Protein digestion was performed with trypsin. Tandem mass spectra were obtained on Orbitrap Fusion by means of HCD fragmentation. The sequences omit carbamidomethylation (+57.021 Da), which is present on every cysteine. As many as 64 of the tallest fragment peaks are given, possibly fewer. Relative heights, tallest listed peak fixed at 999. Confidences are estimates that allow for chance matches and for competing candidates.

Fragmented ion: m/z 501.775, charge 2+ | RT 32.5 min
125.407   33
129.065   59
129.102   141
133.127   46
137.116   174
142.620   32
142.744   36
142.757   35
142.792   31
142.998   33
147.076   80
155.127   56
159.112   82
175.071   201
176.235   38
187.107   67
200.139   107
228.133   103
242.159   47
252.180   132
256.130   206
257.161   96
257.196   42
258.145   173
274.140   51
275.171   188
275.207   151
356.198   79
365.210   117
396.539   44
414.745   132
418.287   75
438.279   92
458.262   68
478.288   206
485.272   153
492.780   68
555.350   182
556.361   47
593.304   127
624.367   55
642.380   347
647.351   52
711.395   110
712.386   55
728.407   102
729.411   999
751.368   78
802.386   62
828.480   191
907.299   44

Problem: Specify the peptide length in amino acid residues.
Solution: Peptide length = 9 residues.

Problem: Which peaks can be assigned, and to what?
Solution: 137.12 = y1-H2O, 147.08 = a2, 155.13 = y1, 159.11 = SV-CO internal, 175.07 = b2, 187.11 = SV internal, 252.18 = y2, 256.13 = b3-H2O, 274.14 = b3, 365.21 = y6++, 414.75 = y7++, 418.29 = y3, 458.26 = y8++, 555.35 = y4, 624.37 = y5-H2O, 642.38 = y5, 711.40 = y6-H2O, 712.39 = y6-NH3, 729.41 = y6, 751.37 = b7, 828.48 = y7

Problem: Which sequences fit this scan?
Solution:
* SSVSSHR(+10)PK(+8) (secure, 99%)